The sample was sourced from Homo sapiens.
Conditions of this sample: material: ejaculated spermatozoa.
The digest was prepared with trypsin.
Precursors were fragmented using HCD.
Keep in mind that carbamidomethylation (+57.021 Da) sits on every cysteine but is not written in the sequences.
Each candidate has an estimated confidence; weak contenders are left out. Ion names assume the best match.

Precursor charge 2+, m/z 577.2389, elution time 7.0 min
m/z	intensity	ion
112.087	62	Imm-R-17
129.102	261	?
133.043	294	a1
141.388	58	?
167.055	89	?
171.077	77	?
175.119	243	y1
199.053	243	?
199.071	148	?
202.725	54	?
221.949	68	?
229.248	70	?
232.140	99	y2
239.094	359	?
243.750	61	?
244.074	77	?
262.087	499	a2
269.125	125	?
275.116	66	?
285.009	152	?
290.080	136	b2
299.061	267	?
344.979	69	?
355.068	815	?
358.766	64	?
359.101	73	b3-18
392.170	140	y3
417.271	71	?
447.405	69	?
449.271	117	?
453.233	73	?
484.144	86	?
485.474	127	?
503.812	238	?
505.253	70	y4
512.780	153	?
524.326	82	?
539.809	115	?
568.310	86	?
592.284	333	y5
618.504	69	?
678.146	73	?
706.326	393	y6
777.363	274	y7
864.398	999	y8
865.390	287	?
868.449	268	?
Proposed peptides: {"CESANSICGR": "confident"}
PTMs: only the fixed ones
Precursor error: -1.7 ppm
Source protein: Disintegrin and metalloproteinase domain-containing protein 30 (ADAM30, Q9UKF2)
Taxon: Homo sapiens
Neutral mass: 1152.463 Da
Order not shown by the fragments: C1-E2